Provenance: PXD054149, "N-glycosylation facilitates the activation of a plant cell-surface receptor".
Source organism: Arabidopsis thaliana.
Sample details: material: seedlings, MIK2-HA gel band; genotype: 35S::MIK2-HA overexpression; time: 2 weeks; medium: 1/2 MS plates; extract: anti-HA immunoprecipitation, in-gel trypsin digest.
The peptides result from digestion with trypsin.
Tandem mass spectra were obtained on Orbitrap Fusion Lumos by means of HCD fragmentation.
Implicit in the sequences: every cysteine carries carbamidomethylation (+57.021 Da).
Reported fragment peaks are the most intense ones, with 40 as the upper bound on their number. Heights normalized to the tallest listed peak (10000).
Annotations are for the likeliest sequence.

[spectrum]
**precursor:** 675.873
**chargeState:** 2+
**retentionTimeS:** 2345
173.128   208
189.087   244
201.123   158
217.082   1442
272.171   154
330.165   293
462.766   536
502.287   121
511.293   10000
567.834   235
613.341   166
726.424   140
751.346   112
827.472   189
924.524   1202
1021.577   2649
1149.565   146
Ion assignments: 272.17 y2 +PR, 613.34 y5 +NNL, 726.42 y6 +L, 827.47 y7 +T, 924.52 y8 +P, 462.77 y8(2+), 1021.58 y9 +P, 511.29 y9(2+), 567.83 y10(2+) +I, 217.08 b2 +SE, 330.17 b3 +I, 502.29 y9-H2O(2+), 189.09 a2
Match: SEIPPTLNNLPR
ID confidence: very strong
Other possibilities: n/a
Modifications: none
Monoisotopic mass: 1349.7303 Da
Share of listed intensity explained: 97%
Cleavages seen: 7 of 11
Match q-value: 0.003
Peptide ends: one end was not made by the enzyme